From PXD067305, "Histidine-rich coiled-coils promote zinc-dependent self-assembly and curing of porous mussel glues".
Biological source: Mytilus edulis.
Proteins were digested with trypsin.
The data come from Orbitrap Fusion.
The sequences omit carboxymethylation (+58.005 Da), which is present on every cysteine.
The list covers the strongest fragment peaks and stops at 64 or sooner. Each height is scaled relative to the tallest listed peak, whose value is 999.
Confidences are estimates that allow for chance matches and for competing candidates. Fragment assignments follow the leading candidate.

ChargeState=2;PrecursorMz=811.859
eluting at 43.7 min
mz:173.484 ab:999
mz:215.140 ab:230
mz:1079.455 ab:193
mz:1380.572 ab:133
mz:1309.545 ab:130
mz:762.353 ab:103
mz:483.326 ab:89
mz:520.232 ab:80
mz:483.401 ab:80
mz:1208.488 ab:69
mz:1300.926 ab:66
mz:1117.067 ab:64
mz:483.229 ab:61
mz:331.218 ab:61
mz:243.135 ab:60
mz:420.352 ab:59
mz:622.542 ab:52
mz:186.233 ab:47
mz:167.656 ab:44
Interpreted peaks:
- a2, 215.140
- b2, 243.135
- y4, 520.232
- y6, 762.353
- y9, 1079.455
- y10, 1208.488
- y11, 1309.545
- y12, 1380.572
Peptide call: ELATECGVELDEEK
Est. probability: 90%
Modifications: only the fixed ones | Elemental formula: C66H107N15O30S | Intensity explained: 38% | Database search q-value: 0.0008 | Observed mass: 1621.703 Da | Order not shown by the fragments: E1-L2, C6-V8, E9-L10, D11-K14